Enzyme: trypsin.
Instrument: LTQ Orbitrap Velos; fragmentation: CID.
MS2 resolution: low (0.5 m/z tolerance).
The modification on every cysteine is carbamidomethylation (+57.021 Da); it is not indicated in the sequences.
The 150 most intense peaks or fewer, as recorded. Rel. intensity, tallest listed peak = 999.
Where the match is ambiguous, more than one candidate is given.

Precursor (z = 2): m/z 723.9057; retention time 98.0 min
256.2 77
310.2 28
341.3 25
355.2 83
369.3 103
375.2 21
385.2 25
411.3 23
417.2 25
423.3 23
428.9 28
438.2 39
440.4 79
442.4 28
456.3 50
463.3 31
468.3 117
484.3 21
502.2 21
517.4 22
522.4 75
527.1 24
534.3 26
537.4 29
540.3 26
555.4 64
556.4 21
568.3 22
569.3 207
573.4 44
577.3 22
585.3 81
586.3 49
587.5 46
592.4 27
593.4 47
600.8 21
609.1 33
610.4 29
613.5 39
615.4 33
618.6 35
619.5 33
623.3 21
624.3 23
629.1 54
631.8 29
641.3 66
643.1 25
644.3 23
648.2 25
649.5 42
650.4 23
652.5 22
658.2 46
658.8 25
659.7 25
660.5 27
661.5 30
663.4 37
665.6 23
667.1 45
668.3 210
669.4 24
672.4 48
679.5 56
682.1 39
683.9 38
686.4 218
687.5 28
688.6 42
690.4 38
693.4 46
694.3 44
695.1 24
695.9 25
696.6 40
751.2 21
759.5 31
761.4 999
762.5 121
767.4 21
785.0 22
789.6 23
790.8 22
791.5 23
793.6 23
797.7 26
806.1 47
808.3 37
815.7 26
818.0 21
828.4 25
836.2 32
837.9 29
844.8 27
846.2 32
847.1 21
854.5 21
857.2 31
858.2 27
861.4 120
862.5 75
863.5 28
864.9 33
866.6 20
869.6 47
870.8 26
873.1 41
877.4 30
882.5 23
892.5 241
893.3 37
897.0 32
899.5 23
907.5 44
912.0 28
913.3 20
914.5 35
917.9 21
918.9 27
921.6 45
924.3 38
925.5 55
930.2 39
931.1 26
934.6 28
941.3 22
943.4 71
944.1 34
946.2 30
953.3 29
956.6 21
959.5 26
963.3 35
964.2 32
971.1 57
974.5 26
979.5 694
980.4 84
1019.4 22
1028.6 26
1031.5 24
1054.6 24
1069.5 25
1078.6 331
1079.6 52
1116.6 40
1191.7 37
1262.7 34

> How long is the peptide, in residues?
14 residues long.

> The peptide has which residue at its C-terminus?
Lysine, written K.

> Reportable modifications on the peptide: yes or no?
No, nothing to report.

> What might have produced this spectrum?
ALAIVSMPAAFVEK
Match confidence: 99%

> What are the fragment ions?
- 761.4: y7
- 979.5: y9
- 1078.6: y10
- 892.5: y8
- 686.4: b7
- 668.3: b7-H2O
- 762.5: y7 13C
- 468.3: b5
- 369.3: b4
- 980.4: y9 13C
- 256.2: b3
- 522.4: y4
- 555.4: b6
- 925.5: b10
- 1079.6: y10 13C
- 593.4: y5
- 907.5: b10-H2O
- 1191.7: y11
- 893.3: y8 13C
- 1262.7: y12
- 537.4: b6-H2O
- 687.5: b7 13C
- 341.3: a4
- 1054.6: b11-H2O
- 669.4: b7-H2O 13C
- 556.4: b6 13C
- 375.2: y3
- 854.5: b9

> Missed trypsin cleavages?
Zero.